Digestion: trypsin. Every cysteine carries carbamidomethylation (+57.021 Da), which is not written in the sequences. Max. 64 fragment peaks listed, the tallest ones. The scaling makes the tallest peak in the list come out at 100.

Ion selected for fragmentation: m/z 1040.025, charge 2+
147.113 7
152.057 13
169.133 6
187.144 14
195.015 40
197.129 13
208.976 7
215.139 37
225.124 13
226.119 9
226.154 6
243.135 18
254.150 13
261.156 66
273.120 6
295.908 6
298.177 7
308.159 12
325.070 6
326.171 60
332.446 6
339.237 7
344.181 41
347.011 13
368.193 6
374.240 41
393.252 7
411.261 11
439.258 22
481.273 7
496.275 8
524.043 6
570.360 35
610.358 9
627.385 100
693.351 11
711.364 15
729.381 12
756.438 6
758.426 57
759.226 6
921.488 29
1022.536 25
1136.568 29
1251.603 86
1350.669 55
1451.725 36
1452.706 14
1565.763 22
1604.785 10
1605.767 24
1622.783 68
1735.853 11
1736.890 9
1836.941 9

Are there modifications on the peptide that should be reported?
Negative.

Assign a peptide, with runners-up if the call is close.
ELTLGNTVDNTYMGPVINK, near certain

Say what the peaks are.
[(147.113, "y1"), (261.156, "y2"), (374.240, "y3"), (570.360, "y5"), (627.385, "y6"), (758.426, "y7"), (921.488, "y8"), (1022.536, "y9"), (1136.568, "y10"), (1251.603, "y11"), (1350.669, "y12"), (1451.725, "y13"), (1565.763, "y14"), (1622.783, "y15"), (1735.853, "y16"), (1836.941, "y17"), (243.135, "b2"), (344.181, "b3"), (729.381, "b7"), (610.358, "y6-NH3"), (1604.785, "y15-H2O"), (1605.767, "y15-NH3"), (225.124, "b2-H2O"), (326.171, "b3-H2O"), (439.258, "b4-H2O"), (496.275, "b5-H2O"), (711.364, "b7-H2O"), (215.139, "a2"), (169.133, "int PV-CO"), (197.129, "int PV"), (254.150, "int GPV"), (273.120, "int GNT")]

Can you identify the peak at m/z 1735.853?
The signal at m/z 1735.853 is annotated y16: the last 16 residues (LGNTVDNTYMGPVINK), charge 1+.